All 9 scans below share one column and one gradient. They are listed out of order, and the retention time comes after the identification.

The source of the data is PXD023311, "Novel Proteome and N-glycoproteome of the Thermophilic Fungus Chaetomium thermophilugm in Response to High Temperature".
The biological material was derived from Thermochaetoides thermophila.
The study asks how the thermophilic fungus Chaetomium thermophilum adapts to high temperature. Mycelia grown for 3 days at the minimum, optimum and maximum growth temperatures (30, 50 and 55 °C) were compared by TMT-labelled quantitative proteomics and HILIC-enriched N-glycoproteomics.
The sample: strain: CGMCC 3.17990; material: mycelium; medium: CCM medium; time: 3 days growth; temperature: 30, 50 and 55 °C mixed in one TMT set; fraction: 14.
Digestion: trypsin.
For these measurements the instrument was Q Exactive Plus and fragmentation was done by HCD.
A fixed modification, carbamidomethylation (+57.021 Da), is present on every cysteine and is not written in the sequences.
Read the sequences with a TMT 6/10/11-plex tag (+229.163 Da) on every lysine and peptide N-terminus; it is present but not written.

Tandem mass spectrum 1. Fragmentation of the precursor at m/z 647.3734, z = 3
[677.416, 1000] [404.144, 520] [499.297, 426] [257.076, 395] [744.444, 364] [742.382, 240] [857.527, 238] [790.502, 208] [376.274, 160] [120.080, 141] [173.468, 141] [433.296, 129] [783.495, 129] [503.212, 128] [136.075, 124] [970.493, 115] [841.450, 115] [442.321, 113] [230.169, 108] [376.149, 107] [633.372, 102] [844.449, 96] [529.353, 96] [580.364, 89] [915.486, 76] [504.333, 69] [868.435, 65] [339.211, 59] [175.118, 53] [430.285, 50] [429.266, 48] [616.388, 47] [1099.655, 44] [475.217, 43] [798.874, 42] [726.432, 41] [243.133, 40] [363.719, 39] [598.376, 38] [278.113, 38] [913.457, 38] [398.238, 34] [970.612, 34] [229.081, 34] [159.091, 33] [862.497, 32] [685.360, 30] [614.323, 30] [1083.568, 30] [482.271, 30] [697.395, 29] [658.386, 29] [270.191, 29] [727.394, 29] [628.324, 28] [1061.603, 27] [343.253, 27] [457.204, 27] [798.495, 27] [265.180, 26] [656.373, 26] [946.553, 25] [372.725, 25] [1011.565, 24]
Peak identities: 175.118 y1, 230.169 tag ion, 270.191 y2-H2O, 430.285 b2, 482.271 y4-NH3, 499.297 y4, 529.353 b3, 598.376 b4-H2O, 614.323 y5, 616.388 b4, 685.360 y6, 726.432 b5-H2O, 742.382 y7, 744.444 b5, 841.450 y8, 857.527 b6, 970.493 y9, 970.612 b7, 1083.568 y10, 1099.655 b8
Top hit: SIVSQLLEVGADPNIR
Certainty: very strong
Eluted at 33.4 min

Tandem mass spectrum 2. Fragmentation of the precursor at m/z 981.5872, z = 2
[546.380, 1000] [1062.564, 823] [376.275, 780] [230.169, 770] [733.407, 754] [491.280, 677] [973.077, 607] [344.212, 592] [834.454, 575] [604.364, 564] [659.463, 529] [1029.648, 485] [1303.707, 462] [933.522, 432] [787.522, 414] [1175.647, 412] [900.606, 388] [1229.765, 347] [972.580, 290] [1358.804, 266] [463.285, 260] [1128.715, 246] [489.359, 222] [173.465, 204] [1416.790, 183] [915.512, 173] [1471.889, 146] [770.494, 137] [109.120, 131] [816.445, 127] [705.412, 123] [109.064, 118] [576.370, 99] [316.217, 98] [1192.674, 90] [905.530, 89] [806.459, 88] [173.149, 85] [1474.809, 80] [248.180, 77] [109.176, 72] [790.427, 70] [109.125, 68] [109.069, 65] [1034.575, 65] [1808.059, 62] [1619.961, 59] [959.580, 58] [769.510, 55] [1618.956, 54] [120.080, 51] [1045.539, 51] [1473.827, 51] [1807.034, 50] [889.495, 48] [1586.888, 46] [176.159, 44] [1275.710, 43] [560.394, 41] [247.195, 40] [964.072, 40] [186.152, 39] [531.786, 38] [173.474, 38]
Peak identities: 120.080 F immonium, 230.169 tag ion, 316.217 a1, 344.212 b1, 376.275 y1, 463.285 a2, 489.359 y2, 491.280 b2, 546.380 y3, 576.370 a3, 604.364 b3, 659.463 y4, 705.412 a4, 733.407 b4, 770.494 y5-NH3, 787.522 y5, 806.459 a5, 816.445 b5-H2O, 834.454 b5, 900.606 y6, 905.530 a6, 915.512 b6-H2O, 933.522 b6, 972.580 p-H2O++, 973.077 p-NH3++, 1029.648 y7, 1034.575 a7, 1045.539 b7-NH3, 1062.564 b7, 1128.715 y8, 1175.647 b8, 1229.765 y9, 1275.710 a9, 1303.707 b9, 1358.804 y10, 1416.790 b10, 1471.889 y11, 1586.888 b12, 1618.956 y12, 1619.961 y12 isotope
Top hit: NFLETVELQIGLK
Certainty: very strong
Eluted at 35.5 min

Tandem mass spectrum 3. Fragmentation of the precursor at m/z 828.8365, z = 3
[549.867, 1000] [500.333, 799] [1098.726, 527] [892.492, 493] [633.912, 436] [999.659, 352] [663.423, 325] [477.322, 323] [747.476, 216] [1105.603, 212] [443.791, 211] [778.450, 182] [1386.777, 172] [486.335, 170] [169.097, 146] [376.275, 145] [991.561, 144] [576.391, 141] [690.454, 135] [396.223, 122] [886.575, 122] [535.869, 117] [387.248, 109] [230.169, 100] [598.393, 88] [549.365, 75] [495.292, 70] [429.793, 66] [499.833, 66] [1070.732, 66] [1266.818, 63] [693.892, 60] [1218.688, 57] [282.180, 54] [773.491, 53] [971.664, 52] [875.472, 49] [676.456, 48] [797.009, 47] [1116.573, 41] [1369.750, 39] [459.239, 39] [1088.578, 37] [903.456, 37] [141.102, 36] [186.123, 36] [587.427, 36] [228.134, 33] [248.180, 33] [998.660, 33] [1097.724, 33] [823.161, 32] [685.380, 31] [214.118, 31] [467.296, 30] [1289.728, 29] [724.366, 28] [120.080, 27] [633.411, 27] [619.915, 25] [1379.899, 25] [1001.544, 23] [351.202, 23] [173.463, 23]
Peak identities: 141.102 int(PA-CO), 169.097 int(PA), 186.123 int(NV-CO), 214.118 int(NV), 228.134 int(IN), 230.169 tag ion, 282.180 int(PAI), 376.275 y1, 387.248 b3++, 396.223 int(PAIN), 443.791 b4++, 477.322 y2, 495.292 int(PAINV), 500.333 b5++, 549.867 b6++, 576.391 y3, 587.427 b1, 598.393 b7++, 633.912 b8++, 663.423 y4, 685.380 y11-NH3++, 690.454 b9++, 693.892 y11++, 747.476 b10++, 773.491 b3, 778.450 y5, 797.009 b11++, 823.161 p-NH3+++, 875.472 y6-NH3, 886.575 b4, 892.492 y6, 971.664 a5, 991.561 y7, 999.659 b5, 1070.732 a6, 1088.578 y8-NH3, 1098.726 b6, 1105.603 y8, 1218.688 y9, 1266.818 b8, 1289.728 y10, 1369.750 y11-NH3, 1379.899 b9, 1386.777 y11
Top hit: KGELLVPAINVNDSVTK
Certainty: very strong
Eluted at 24.8 min

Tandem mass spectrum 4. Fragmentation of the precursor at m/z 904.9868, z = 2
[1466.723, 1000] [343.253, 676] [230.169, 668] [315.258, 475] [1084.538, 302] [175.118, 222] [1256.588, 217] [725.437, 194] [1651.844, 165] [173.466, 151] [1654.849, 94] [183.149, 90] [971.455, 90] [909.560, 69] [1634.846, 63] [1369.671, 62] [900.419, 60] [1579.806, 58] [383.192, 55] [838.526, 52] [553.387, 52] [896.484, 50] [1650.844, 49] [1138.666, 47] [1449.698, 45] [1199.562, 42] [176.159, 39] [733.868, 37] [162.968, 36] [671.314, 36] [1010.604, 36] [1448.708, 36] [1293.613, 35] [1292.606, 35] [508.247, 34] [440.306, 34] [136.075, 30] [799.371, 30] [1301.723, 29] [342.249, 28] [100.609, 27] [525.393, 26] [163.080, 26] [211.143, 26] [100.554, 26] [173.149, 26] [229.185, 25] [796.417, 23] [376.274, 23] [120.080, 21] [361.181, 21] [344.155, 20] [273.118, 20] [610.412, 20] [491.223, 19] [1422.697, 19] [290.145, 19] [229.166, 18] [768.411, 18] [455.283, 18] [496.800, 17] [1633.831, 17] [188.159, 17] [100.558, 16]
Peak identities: 120.080 F immonium, 136.075 Y immonium, 175.118 y1, 183.149 int(PI-CO), 211.143 int(PI), 230.169 tag ion, 273.118 y2-NH3, 290.145 y2, 315.258 a1, 343.253 b1, 344.155 y3-NH3, 361.181 y3, 383.192 int(PIGD), 440.306 b2, 491.223 y4-NH3, 508.247 y4, 525.393 a3, 553.387 b3, 610.412 b4, 671.314 y5, 725.437 b5, 733.868 y13++, 799.371 y6, 838.526 b6, 900.419 y7, 909.560 b7, 971.455 y8, 1010.604 b8, 1084.538 y9, 1138.666 b9, 1199.562 y10, 1256.588 y11, 1301.723 b10, 1369.671 y12, 1448.708 y13-H2O, 1449.698 y13-NH3, 1466.723 y13, 1634.846 b13
Top hit: LPIGDLATQYFADR
Certainty: very strong
Eluted at 33.0 min

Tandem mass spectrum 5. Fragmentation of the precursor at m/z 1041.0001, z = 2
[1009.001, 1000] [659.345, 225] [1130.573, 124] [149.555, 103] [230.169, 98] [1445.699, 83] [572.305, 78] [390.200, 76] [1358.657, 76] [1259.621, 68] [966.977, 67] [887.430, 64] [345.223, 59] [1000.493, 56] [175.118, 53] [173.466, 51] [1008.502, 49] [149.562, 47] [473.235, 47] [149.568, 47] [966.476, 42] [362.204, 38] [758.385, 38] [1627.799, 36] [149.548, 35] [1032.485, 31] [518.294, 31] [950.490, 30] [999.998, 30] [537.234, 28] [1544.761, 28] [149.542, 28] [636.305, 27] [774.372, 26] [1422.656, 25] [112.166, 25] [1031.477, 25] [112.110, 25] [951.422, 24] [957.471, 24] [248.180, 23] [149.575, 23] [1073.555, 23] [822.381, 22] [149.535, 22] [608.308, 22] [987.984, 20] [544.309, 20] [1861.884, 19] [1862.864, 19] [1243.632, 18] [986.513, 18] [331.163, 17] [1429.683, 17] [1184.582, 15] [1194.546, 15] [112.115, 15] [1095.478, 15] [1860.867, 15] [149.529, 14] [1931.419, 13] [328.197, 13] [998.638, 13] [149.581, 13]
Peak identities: 175.118 y1, 230.169 tag ion, 328.197 y3-NH3, 345.223 y3, 362.204 a1, 390.200 b1, 473.235 b2-CH4SO, 537.234 b2, 572.305 b3-CH4SO, 608.308 a3, 636.305 b3, 659.345 y6, 758.385 b4-CH4SO, 774.372 y7, 822.381 b4, 887.430 b5-CH4SO, 951.422 b5, 1009.001 p-CH4SO++, 1031.477 b7-CH4SO, 1032.485 p-NH3++, 1073.555 y10, 1095.478 b7, 1130.573 y11, 1194.546 b8, 1243.632 b9-CH4SO, 1259.621 y12, 1358.657 b10-CH4SO, 1422.656 b10, 1445.699 y13, 1544.761 y14, 1627.799 y15-CH4SO
Top hit: CM[Oxidation]VWEGSVLDANEGIR
Certainty: very strong
Eluted at 25.1 min

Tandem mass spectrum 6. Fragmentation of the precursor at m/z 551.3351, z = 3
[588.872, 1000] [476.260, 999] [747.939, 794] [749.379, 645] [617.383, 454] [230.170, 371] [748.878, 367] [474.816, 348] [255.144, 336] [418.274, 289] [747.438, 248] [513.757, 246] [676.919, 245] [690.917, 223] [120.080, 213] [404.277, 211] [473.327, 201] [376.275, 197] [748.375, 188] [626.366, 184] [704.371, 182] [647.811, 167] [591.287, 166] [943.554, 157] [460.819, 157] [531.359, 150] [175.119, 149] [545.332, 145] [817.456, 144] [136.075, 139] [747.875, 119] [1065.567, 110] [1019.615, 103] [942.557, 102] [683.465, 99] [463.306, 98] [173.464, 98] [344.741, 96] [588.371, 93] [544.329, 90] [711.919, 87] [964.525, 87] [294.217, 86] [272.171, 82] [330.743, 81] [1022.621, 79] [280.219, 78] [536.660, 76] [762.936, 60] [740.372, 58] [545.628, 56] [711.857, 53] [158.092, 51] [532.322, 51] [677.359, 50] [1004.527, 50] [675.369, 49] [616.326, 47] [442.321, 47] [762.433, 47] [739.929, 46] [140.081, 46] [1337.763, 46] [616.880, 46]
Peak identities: 120.080 F immonium, 158.092 y1-NH3, 175.119 y1, 230.170 tag ion, 255.144 y2-NH3, 272.171 y2, 294.217 b1++, 344.741 b2++, 418.274 b3++, 474.816 b4++, 476.260 y4, 531.359 b5++, 545.332 p-H2O+++, 588.872 b6++, 591.287 y5, 617.383 b7++, 690.917 b8++, 704.371 y6, 817.456 y7, 964.525 y8, 1065.567 y9
Top hit: KTFLIDGFPR
Certainty: very strong
Eluted at 25.5 min

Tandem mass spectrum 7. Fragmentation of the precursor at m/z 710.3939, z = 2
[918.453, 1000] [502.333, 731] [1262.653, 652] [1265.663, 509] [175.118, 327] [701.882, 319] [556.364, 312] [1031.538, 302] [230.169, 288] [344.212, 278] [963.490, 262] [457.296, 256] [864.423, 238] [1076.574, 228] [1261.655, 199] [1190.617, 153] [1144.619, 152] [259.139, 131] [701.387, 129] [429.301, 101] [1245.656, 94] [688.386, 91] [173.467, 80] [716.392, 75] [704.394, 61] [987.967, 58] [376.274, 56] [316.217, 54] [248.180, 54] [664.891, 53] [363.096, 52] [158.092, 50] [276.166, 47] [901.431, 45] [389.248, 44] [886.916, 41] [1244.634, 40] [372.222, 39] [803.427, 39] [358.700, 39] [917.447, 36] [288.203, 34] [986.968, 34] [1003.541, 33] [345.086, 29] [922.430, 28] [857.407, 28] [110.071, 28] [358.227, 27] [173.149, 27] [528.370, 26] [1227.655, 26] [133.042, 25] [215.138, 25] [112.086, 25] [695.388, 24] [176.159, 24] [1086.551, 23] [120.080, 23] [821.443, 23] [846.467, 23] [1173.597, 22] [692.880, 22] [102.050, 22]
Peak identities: 112.086 R-NH3 immonium, 133.042 C(cam) immonium, 158.092 y1-NH3, 175.118 y1, 215.138 int(LT), 230.169 tag ion, 259.139 y2-NH3, 276.166 y2, 316.217 a1, 344.212 b1, 345.086 int(CSD-H2O), 363.096 int(CSD), 372.222 y3-NH3, 389.248 y3, 429.301 a2, 457.296 b2, 502.333 y4, 528.370 a3, 556.364 b3, 701.387 p-H2O++, 701.882 p-NH3++, 704.394 y6, 716.392 b4, 803.427 b5, 864.423 y7, 901.431 b6-NH3, 918.453 b6, 963.490 y8, 1003.541 a7, 1031.538 b7, 1076.574 y9, 1144.619 b8, 1227.655 b9-H2O, 1245.656 b9
Top hit: NLVCSDLLTR
Certainty: very strong
Eluted at 22.9 min

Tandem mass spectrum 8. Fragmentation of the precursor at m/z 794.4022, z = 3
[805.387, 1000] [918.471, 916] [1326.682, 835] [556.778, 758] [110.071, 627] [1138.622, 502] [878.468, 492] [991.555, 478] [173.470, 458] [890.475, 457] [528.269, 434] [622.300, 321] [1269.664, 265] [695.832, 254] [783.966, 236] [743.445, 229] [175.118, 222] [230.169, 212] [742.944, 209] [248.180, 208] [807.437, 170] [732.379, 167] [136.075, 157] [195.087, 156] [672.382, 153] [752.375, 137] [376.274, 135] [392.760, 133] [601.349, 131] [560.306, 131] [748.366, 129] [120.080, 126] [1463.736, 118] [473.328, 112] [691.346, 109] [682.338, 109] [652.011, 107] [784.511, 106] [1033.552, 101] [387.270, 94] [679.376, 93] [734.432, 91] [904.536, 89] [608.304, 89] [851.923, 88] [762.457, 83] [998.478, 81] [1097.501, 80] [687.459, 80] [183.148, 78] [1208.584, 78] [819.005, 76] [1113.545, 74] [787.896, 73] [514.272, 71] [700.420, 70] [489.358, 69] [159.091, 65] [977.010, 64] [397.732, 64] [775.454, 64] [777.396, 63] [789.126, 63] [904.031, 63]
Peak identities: 110.071 H immonium, 120.080 F immonium, 136.075 Y immonium, 175.118 y1, 195.087 int(HG), 230.169 tag ion, 387.270 y3, 528.269 b8++, 556.778 b9++, 560.306 b3, 622.300 b10++, 679.376 y5, 691.346 b4, 695.832 b11++, 732.379 y12++, 748.366 b5, 752.375 b12++, 777.396 a6, 787.896 b13++, 805.387 b6, 807.437 y6, 851.923 b14++, 878.468 y7, 890.475 a7, 918.471 b7, 991.555 y8, 1138.622 y9, 1269.664 y10, 1326.682 y11, 1463.736 y12
Top hit: GCLMGGIHGMFLAQYEVLR
Certainty: strong
Eluted at 32.1 min

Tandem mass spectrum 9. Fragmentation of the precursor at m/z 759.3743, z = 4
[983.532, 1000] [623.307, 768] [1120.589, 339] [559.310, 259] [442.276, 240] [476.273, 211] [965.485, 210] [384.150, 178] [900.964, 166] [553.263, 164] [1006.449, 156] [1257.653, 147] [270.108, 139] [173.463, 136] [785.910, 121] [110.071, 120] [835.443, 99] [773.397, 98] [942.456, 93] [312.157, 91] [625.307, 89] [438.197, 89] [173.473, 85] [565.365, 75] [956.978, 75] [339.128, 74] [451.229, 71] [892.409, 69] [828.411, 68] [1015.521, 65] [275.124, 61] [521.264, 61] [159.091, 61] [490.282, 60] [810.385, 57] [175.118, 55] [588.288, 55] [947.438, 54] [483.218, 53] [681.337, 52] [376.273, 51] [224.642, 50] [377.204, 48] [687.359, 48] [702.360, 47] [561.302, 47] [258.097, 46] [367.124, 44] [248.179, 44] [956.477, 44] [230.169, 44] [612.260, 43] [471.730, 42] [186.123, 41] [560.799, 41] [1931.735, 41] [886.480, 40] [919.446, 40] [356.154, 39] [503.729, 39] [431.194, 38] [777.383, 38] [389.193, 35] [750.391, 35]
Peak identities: 110.071 H immonium, 175.118 y1, 230.169 tag ion, 270.108 int(PGD), 275.124 int(HH), 377.204 b1, 384.150 int(PGDN), 431.194 int(EMVA), 442.276 y4, 451.229 int(AEIH), 476.273 b2, 483.218 int(PGDNV), 559.310 b3-CH4SO, 560.799 y10++, 561.302 y10++ isotope, 612.260 int(PGDNVE), 623.307 b3, 702.360 y6, 750.391 y13++, 773.397 y7, 777.383 b5, 785.910 y14++, 828.411 b6-CH4SO, 835.443 y15++, 886.480 y8, 892.409 b6, 900.964 y16++, 942.456 b7-CH4SO, 956.477 y17-H2O++, 956.978 y17-NH3++, 965.485 y17++, 983.532 y9, 1006.449 b7, 1120.589 y10, 1257.653 y11
Top hit: M[Oxidation]VM[Oxidation]PGDNVEMVAEIHHPIAMEPGLR
Certainty: very strong
Eluted at 22.2 min